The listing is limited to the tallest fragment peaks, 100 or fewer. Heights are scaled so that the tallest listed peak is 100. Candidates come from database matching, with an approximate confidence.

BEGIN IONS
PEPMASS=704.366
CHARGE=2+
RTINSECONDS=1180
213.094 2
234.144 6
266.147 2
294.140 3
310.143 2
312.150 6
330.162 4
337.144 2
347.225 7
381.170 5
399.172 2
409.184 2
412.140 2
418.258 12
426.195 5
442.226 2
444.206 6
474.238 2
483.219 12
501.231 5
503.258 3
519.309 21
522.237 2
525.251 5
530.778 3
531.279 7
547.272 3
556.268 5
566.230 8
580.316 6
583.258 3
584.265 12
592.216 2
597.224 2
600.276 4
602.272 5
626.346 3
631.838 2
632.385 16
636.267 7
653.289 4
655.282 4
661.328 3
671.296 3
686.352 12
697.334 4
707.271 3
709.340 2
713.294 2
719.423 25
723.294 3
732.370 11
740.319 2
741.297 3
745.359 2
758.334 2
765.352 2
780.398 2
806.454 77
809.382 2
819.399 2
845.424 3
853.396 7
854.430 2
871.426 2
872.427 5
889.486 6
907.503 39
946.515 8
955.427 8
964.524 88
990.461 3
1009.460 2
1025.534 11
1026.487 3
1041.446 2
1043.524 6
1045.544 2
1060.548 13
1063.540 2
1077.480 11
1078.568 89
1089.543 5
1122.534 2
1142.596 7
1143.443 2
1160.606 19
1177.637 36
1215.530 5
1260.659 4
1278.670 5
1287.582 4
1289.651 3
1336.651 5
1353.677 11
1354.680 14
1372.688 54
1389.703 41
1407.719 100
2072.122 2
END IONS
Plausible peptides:
1. ETVNGTSSITALSK - firm, 99%
Formula: C58H102N16O24
Calculated mass: 1406.7253 Da
Intensity explained: 65%
Protein match: Elongation factor 2 (PDIGIT_LOCUS278, A0A9W4XJB9)
Taxon: Periconia digitata
Precursor neutral mass: 1406.717 Da
Peak assignments:
prec+ 1407.719
y11+ 1078.568
y10+ 964.524
y8+ 806.454
y9+ 907.503
y12+ 1177.637
y7+ 719.423
y5+ 519.309
y12-NH3+ 1160.606
y6+ 632.385
y11-H2O+ 1060.548
b5-H2O+ 483.219
y4+ 418.258
b6-H2O+ 584.265
y10-H2O+ 946.515
y3+ 347.225
y11-NH3++ 531.279
b3-H2O+ 312.150
b4+ 444.206
y12-H2O++ 580.316
y2+ 234.144
y9-H2O+ 889.486
b6+ 602.272
b4-H2O+ 426.195
y13+ 1278.670
b5+ 501.231
y13-H2O+ 1260.659
b3+ 330.162
y11-H2O++ 530.778
b10+ 990.461
b7-H2O+ 671.296
b8-H2O+ 758.334

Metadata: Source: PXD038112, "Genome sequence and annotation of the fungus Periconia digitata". The biological source of the sample is Periconia digitata. Proteins were proteolysed with trypsin. Data were collected on timsTOF Pro.